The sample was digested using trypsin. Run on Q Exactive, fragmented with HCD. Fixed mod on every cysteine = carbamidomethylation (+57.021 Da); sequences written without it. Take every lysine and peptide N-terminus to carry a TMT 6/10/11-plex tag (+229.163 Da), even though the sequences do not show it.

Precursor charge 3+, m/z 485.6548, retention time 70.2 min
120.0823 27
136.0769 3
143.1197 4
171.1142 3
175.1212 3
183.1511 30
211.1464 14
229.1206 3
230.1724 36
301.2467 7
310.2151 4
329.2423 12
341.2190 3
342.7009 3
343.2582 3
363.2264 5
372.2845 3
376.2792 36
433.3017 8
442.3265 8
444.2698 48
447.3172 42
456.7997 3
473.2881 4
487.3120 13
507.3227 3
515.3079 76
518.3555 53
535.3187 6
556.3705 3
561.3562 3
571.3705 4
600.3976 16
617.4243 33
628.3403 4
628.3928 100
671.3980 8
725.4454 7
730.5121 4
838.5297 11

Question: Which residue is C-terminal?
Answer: K, that is, lysine.

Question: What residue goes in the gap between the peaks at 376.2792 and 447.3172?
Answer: Difference 71.0380, in line with alanine (A) (residue mass 71.0371).

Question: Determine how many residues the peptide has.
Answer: It contains 10 residues.

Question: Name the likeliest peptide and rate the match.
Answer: VDAIPIVAAK (confidence 99%)

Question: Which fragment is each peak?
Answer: 376.2792 (y1+), 447.3172 (y2+), 518.3555 (y3+), 617.4243 (y4+), 730.5121 (y5+), 329.2423 (b1+), 444.2698 (b2+), 515.3079 (b3+), 628.3928 (b4+), 725.4454 (b5+), 838.5297 (b6+), 600.3976 (y4-NH3+), 301.2467 (a1+), 487.3120 (a3+), 143.1197 (VA-CO internal), 171.1142 (VA internal), 183.1511 (IP-CO internal), 211.1464 (IP internal), 310.2151 (PIV internal), 230.1724 (whole tag)

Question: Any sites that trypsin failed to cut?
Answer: Count: 0.

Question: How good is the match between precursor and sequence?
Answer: The calculated m/z equals 485.6497; accordingly, the error equals +10.4 ppm.

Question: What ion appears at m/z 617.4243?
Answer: m/z 617.4243 is assigned as y4+, that is, the last 4 residues (VAAK), charge 1+.

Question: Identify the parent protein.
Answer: Nebulin (Neb, A0A571BF58, Mus musculus), residues 3255 to 3264.